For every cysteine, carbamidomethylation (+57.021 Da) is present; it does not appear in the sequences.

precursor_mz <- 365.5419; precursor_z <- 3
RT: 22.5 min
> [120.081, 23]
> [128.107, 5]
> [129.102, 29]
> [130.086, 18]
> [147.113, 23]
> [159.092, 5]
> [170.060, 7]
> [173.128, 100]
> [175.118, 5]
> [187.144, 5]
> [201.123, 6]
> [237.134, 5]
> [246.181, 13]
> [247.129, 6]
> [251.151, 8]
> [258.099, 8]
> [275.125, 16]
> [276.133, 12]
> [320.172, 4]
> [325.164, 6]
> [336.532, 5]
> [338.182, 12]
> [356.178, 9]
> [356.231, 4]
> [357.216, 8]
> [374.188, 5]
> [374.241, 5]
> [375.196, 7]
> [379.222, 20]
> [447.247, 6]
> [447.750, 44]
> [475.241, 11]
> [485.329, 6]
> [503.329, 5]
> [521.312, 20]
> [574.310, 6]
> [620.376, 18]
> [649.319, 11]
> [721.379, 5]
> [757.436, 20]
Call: SLHHVFQVK
Est. probability: 0.99
Elemental formula: C51H79N15O12 | Calculated monoisotopic mass: 1093.6033 Da | Precursor error: +0.6 ppm | Explained intensity: 84% | Cleavages seen: 8 of 8 | Precursor neutral mass: 1093.604 Da | Residues whose order the peaks leave open: none
Interpreted peaks:
* 120.08 = Imm-F
* 129.10 = y1-H2O+
* 130.09 = y1-NH3+
* 147.11 = y1+
* 173.13 = a2+
* 201.12 = b2+
* 237.13 = internal HV
* 246.18 = y2+
* 247.13 = internal HH-CO
* 251.15 = internal LH
* 275.13 = internal HH
* 276.13 = internal FQ
* 320.17 = b3-H2O+
* 336.53 = y8+++
* 338.18 = b3+
* 356.23 = y3-H2O+
* 357.22 = y3-NH3+
* 374.24 = y3+
* 379.22 = y6++
* 447.25 = a4+
* 447.75 = y7++
* 475.24 = b4+
* 521.31 = y4+
* 574.31 = b5+
* 620.38 = y5+
* 721.38 = b6+
* 757.44 = y6+

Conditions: The specimen is from Dicentrarchus labrax. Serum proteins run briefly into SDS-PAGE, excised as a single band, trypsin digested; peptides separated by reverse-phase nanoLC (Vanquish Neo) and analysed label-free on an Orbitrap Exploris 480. Recorded for this sample: material: blood serum. The digest was prepared with trypsin. The instrument in this experiment was Orbitrap Exploris 480.